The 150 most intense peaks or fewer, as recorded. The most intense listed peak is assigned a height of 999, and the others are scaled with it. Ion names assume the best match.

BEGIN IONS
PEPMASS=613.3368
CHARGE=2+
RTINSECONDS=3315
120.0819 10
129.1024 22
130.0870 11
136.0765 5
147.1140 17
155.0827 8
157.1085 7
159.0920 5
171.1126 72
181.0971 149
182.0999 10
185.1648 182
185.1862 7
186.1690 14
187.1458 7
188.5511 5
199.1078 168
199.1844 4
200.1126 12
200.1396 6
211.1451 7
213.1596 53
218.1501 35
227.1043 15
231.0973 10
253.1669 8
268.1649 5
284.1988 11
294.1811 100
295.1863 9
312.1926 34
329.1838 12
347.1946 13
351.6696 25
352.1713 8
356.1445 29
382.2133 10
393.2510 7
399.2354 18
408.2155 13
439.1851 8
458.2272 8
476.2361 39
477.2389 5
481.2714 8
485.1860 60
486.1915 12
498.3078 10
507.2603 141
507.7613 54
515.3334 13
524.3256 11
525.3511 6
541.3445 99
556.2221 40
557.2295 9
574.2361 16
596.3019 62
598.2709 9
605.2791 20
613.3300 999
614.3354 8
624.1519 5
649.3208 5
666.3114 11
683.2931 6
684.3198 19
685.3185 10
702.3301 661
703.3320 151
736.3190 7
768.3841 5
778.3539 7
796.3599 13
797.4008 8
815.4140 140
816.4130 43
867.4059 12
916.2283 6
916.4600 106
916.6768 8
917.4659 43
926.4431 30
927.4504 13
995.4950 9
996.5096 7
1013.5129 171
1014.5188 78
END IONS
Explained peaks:
  147.1140 y1
  218.1501 y2
  347.1946 y3
  476.2361 y4
  605.2791 y5
  702.3301 y6
  351.6696 y6²⁺
  815.4140 y7
  408.2155 y7²⁺
  916.4600 y8
  1013.5129 y9
  507.2603 y9²⁺
  213.1596 b2
  129.1024 y1-H2O
  130.0870 y1-NH3
  200.1396 y2-H2O
  329.1838 y3-H2O
  458.2272 y4-H2O
  684.3198 y6-H2O
  797.4008 y7-H2O
  995.4950 y9-H2O
  393.2510 b4-H2O
  185.1648 a2
  171.1126 int. PT-CO
  181.0971 int. PT-H2O
  199.1078 int. PT
  211.1451 int. LP
  227.1043 int. PE
  294.1811 int. LPT-H2O
  312.1926 int. LPT
  356.1445 int. PEE
  485.1860 int. PEEE
  556.2221 int. PEEEA
  182.0999 int. PT-H2O 13C
  186.1690 a2 13C
  200.1126 int. PT 13C
  295.1863 int. LPT-H2O 13C
  352.1713 y6²⁺ 13C
  477.2389 y4 13C
  486.1915 int. PEEE 13C
  507.7613 y9²⁺ 13C
  557.2295 int. PEEEA 13C
  685.3185 y6-H2O 13C
  703.3320 y6 13C
  816.4130 y7 13C
  917.4659 y8 13C
  1014.5188 y9 13C
What it could be:
  VLPTIPEEEAK (0.99)
PTMs: none
Elemental formula: C55H92N12O19
Theoretical neutral mass: 1224.6602 Da
Share of listed intensity explained: 65%
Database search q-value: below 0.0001
Species: Homo sapiens

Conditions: Sample: Homo sapiens. Conditions of this sample: material: L-PRF conditioned medium; extract: conditioned medium, 3 kDa ultrafiltration. Digestion protease: trypsin. Acquisition details: instrument LTQ Orbitrap Elite, fragmentation HCD.